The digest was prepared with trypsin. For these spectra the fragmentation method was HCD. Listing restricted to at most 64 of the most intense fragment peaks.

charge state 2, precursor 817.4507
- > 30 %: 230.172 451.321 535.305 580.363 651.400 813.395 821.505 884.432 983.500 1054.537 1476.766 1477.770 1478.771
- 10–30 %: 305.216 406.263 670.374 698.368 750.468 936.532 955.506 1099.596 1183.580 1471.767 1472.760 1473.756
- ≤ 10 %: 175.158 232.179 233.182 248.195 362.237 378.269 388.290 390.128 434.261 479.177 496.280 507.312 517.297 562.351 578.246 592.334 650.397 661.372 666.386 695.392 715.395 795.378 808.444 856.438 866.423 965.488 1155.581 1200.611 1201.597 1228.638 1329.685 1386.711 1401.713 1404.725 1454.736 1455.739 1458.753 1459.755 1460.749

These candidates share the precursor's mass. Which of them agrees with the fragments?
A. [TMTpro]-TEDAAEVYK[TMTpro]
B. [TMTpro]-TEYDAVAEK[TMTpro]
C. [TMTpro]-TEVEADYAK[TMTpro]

Best fit: B
Compare the matched b and y ions: 6 for A, 16 for B and 6 for C.

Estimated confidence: confident
Matched peaks: 305.216: tag ion | 378.269: a1+ | 406.263: b1+ | 451.321: y1+ | 479.177: EYDA internal | 507.312: a2+ | 517.297: b2-H2O+ | 535.305: b2+ | 562.351: y2-H2O+ | 580.363: y2+ | 651.400: y3+ | 670.374: a3+ | 698.368: b3+ | 750.468: y4+ | 795.378: b4-H2O+ | 808.444: precursor-H2O++ | 813.395: b4+ | 821.505: y5+ | 856.438: a5+ | 866.423: b5-H2O+ | 884.432: b5+ | 936.532: y6+ | 955.506: a6+ | 965.488: b6-H2O+ | 983.500: b6+ | 1054.537: b7+ | 1099.596: y7+ | 1155.581: a8+ | 1183.580: b8+ | 1228.638: y8+